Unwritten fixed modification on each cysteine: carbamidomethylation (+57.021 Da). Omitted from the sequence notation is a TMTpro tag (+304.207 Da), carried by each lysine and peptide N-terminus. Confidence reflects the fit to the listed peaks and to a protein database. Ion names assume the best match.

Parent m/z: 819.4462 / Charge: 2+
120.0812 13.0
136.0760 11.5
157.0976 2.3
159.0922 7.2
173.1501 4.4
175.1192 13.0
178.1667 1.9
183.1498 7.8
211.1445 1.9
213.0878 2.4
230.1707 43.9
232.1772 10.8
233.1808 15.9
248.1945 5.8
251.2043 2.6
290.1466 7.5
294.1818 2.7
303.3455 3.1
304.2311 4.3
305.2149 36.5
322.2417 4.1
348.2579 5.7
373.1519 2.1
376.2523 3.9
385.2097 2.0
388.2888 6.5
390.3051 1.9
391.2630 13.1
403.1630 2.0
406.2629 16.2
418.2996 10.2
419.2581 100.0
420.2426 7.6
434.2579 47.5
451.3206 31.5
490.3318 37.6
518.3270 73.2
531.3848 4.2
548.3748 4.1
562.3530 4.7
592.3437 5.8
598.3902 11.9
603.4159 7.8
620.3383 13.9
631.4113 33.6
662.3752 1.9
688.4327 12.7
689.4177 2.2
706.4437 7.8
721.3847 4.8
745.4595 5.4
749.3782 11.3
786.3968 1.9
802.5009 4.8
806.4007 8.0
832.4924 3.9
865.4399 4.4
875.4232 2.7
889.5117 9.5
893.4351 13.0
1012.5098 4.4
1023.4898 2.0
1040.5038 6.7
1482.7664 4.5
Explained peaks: 451.3206 y1 +K, 598.3902 y2 +F, 745.4595 y3 +F, 832.4924 y4 +S, 889.5117 y5 +G, 434.2579 b1 +E, 620.3383 b2 +W, 749.3782 b3 +E, 806.4007 b4 +G, 893.4351 b5 +S, 1040.5038 b6 +F, 875.4232 b5-H2O, 406.2629 a1, 592.3437 a2, 721.3847 a3, 865.4399 a5, 1012.5098 a6, 373.1519 int(WEG), 120.0812 Imm-F, 159.0922 Imm-W, 305.2149 whole tag
Best candidate: EWEGSFFK (prob. 0.99)
Formula: C66[13C]14H114N12[15N]4O20; Calculated mass: 1636.8746 Da; Error: +2.0 ppm; Explained intensity: 34%; Bonds covered: 7 of 7; Source protein: RCG34143 (Krt222, A6HIX3); Position in protein: 230-237; Species: Rattus norvegicus; Neutral mass: 1636.878 Da; Stretches of unproven order: none

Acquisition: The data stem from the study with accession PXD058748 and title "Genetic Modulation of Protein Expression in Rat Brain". The analysed material came from Rattus norvegicus. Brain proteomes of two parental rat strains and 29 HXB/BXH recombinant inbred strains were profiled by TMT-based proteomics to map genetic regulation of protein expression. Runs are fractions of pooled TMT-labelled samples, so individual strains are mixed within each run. Recorded for this sample: material: whole brain. The digesting enzyme was trypsin. The spectra come from Orbitrap Fusion, and fragmentation was by HCD.